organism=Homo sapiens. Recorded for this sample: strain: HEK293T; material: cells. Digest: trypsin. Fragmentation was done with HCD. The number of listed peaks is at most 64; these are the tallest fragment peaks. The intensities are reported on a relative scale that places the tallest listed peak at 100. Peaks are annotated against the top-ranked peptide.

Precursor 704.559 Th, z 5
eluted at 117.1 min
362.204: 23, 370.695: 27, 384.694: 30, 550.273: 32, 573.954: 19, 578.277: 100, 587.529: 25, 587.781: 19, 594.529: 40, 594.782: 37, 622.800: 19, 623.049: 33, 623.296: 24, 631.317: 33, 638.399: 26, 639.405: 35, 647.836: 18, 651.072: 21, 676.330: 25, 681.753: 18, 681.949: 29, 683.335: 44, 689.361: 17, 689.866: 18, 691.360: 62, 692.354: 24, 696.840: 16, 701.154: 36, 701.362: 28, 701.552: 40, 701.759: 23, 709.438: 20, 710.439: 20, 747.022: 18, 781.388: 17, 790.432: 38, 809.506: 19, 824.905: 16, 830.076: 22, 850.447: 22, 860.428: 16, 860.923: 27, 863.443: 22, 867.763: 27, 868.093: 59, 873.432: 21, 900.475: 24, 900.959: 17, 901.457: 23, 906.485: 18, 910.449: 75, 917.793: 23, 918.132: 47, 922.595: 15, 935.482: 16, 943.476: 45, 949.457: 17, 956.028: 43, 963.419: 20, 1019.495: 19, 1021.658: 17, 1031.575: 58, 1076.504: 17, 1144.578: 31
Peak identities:
362.204 → y4
578.277 → y6 +SE
691.360 → y7 +L
790.432 → y8 +V
1031.575 → y10 +LQ
900.475 → y17^2
863.443 → y24^3
917.793 → y25^3 +Y
631.317 → b5
384.694 → b6^2 +H
824.905 → b13^2
550.273 → b13^3
860.428 → b14^2 +A
573.954 → b14^3
830.076 → b21^3
867.763 → b22^3 +L
910.449 → b23^3 +Q
943.476 → b24^3 +V
901.457 → y9-NH3
701.154 → p-NH3^5
860.923 → b14^2+i
868.093 → b22^3+i
918.132 → y25^3+i
Suggested sequence: DYRPVHYFRPM(ox)VAATSENSHLLQVLSESAGK - probable
PTMs: oxidation on M11
Molecular formula: C155H240N44O48S
Theoretical neutral mass: 3517.7412 Da
Intensity explained: 47%
Species: Homo sapiens
Measured neutral mass: 3517.759 Da